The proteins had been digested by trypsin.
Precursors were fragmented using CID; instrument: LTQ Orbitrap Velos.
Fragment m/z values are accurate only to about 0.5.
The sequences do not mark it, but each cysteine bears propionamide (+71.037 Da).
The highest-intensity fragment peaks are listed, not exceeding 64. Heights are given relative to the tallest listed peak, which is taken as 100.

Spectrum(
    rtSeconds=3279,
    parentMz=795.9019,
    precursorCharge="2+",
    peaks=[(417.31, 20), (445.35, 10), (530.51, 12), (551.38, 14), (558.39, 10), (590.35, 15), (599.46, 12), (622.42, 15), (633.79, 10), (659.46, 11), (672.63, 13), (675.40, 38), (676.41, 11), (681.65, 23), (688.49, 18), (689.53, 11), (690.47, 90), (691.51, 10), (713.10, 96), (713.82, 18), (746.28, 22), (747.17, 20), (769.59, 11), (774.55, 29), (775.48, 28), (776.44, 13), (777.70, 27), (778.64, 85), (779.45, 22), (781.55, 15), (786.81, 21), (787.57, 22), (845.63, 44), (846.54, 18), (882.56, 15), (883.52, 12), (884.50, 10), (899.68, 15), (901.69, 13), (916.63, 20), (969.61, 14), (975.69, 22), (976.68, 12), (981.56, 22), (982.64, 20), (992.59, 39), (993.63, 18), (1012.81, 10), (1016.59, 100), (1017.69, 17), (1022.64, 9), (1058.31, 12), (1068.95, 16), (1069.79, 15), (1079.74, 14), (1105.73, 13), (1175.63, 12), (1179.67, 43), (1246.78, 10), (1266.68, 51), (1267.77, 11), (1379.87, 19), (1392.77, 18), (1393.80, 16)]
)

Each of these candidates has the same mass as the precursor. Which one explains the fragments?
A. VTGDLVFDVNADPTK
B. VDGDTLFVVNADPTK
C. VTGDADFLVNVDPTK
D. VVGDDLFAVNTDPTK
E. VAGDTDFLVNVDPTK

Answer: D
Ion types: b and y; matched: 3 for A, 3 for B, 2 for C, 10 for D and 2 for E.

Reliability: confident, 99%
Assigned peaks: {"y6": 675.40, "y7": 774.55, "y8": 845.63, "y9": 992.59, "y10": 1105.73, "y13": 1392.77, "b6": 599.46, "b9": 916.63, "b12": 1246.78, "b7 or y14++": 746.28, "y6 isotope": 676.41, "y8 isotope": 846.54, "y9 isotope": 993.63, "y13 isotope": 1393.80}